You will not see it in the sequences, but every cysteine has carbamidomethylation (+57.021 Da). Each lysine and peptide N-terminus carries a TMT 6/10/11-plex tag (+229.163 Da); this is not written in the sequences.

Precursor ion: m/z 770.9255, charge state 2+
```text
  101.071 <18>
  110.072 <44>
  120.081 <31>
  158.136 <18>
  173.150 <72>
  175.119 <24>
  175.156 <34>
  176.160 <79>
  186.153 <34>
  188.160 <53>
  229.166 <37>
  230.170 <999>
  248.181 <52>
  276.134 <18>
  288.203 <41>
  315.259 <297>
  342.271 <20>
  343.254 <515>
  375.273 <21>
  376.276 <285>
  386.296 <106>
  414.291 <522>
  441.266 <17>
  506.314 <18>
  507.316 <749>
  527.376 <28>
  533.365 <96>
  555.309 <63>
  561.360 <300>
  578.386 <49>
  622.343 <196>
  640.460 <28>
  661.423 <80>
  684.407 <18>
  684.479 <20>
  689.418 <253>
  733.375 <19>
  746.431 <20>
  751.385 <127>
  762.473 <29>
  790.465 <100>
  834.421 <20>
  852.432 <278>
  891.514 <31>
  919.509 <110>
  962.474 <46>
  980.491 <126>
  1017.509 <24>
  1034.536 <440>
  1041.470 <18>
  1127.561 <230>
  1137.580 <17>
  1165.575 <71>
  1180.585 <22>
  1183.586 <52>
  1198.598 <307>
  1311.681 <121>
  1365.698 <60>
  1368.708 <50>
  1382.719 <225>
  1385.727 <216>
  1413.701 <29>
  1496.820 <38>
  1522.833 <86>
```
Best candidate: LAFQTEDMK, 0.99
PTMs: only the fixed ones
Elemental formula: C63[13C]8H115N13[15N]2O20S
Theoretical neutral mass: 1539.8373 Da
Share of listed intensity explained: 79%
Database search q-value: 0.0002
Precursor neutral mass: 1539.836 Da
Order taken from the database: none
Assigned peaks:
mz,ion
101.071,immonium Q
120.081,immonium F
230.170,cleaved tag
276.134,internal-FQ
315.259,a1+
343.254,b1+
376.276,y1+
386.296,a2+
414.291,b2+
507.316,y2+
533.365,a3+
561.360,b3+
622.343,y3+
661.423,a4+
689.418,b4+
733.375,y4-H2O+
751.385,y4+
762.473,a5+
790.465,b5+
834.421,y5-H2O+
852.432,y5+
891.514,a6+
919.509,b6+
962.474,y6-H2O+
980.491,y6+
1017.509,b7-NH3+
1034.536,b7+
1127.561,y7+
1137.580,a8+
1165.575,b8+
1180.585,y8-H2O+
1198.598,y8+

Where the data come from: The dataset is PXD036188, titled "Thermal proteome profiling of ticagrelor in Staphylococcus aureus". The sample analysed here came from Staphylococcus aureus. The peptides result from digestion with trypsin. The mass spectrometer was Q Exactive.